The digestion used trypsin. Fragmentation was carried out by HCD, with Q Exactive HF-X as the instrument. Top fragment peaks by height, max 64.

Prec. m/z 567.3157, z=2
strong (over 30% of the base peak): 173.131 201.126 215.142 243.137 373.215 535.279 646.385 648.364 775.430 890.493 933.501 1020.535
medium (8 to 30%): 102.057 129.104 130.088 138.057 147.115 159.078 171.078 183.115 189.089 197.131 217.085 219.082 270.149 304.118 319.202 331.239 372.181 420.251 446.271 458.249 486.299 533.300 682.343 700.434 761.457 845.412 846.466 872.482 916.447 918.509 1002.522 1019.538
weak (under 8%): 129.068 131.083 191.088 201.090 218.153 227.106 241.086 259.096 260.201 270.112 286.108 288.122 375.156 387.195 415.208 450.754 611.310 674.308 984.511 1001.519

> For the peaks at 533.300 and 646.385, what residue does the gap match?
The observed gap, 113.085, agrees with the residue mass of leucine or isoleucine (L/I), 113.084.

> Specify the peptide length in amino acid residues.
11 residues in total.

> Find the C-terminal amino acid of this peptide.
Lysine (K).

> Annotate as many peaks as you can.
147.115	y1 +K
260.201	y2 +I
331.239	y3 +A
446.271	y4 +D
533.300	y5 +S
646.385	y6 +L
775.430	y7 +E
846.466	y8 +A
933.501	y9 +S
1020.535	y10 +S
201.126	b2 +IS
129.104	y1-H2O
130.088	y1-NH3
458.249	y9-H2O++
1002.522	y10-H2O
183.115	b2-H2O
270.149	b3-H2O
173.131	a2
270.112	int. SAE-H2O
288.122	int. SAE
375.156	int. SSAE
387.195	int. LSDA
102.057	imm E

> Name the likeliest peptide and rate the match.
ISSAELSDAIK, very strong, 99%
Apparently also in the isolation window: IEELLDTTAK, 2+, precursor 566.82. Ions: y2 218.153, b2 243.137, y3 319.202, b3 372.181, y4 420.251, y5 535.279, y6 648.364, y8 890.493, y9 1019.538